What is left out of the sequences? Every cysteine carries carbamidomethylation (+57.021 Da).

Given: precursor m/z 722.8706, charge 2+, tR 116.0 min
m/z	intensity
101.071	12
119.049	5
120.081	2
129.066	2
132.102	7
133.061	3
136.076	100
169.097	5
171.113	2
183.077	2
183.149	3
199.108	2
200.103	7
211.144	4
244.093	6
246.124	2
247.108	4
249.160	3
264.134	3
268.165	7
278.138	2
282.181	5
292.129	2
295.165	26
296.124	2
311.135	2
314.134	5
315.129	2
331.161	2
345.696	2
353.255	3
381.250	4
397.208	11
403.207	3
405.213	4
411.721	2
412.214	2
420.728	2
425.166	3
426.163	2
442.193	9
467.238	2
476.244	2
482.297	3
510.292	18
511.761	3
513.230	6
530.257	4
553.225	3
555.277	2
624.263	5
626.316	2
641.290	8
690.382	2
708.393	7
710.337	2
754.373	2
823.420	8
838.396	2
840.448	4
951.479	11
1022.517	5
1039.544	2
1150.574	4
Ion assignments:
m/z 136.08: Y immonium
m/z 295.17: y2
m/z 510.29: b5
m/z 101.07: Q immonium
m/z 951.48: b9
m/z 397.21: int. PAVE
m/z 442.19: int. PTDQ
m/z 823.42: b8
m/z 641.29: int. PTDQAQ
m/z 200.10: int. QA
m/z 132.10: y1
m/z 268.17: int. PAV
m/z 708.39: b7
m/z 513.23: int. PTDQA
m/z 244.09: int. DQ
m/z 282.18: b3
m/z 314.13: int. PTD
m/z 1022.52: b10
m/z 169.10: int. PA
m/z 381.25: b4
m/z 405.21: y3-H2O
m/z 211.14: b2
m/z 1150.57: b11
m/z 353.26: a4
m/z 482.30: a5
m/z 183.15: a2
m/z 264.13: int. QY-CO
m/z 296.12: int. PTD-H2O
m/z 690.38: b7-H2O
m/z 292.13: int. QY
m/z 199.11: int. PT
m/z 315.13: int. DQA
m/z 838.40: y7
m/z 171.11: int. AV
Interpretation: LPAVEPTDQAQYL
ID confidence: almost certain
Modifications: none
Chemical formula: C65H101N15O22
Calculated monoisotopic mass: 1443.7246 Da
Error: +1.4 ppm
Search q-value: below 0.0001
Organism: Homo sapiens
Observed mass: 1443.727 Da
Specificity: one end was not made by the enzyme

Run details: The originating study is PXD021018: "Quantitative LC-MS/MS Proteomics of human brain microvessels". Origin (species): Homo sapiens. Sample details: material: brain microvessels; extract: tryptic peptides (FASP). Protein digestion was performed with trypsin. The instrument in this experiment was Q Exactive HF; ions were fragmented by HCD.